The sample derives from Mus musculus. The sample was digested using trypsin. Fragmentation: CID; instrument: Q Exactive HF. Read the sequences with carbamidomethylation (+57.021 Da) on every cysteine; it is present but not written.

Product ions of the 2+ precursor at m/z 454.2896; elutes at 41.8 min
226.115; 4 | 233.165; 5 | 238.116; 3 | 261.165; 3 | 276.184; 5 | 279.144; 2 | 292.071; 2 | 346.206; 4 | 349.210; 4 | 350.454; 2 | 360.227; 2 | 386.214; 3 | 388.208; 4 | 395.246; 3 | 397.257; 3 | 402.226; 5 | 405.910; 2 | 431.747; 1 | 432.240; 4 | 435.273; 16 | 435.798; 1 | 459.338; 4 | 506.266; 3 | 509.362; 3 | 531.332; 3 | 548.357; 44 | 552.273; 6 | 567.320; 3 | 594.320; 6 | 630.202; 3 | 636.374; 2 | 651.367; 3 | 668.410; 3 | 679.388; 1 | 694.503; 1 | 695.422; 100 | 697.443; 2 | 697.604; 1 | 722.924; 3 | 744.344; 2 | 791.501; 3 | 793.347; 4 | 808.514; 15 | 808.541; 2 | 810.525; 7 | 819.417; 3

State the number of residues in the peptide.
Residues: 7.

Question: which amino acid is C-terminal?
It is arginine (R).

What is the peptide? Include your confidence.
VLFLLFR (0.95)

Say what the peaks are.
435.273 y3+, 548.357 y4+, 695.422 y5+, 808.514 y6+, 360.227 b3+, 531.332 y4-NH3+

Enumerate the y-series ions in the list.
y3, y4, y5 and y6.

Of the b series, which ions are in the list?
b3.

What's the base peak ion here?
For m/z 695.422, the assignment is y5+: the last 5 residues (FLLFR), charge 1+.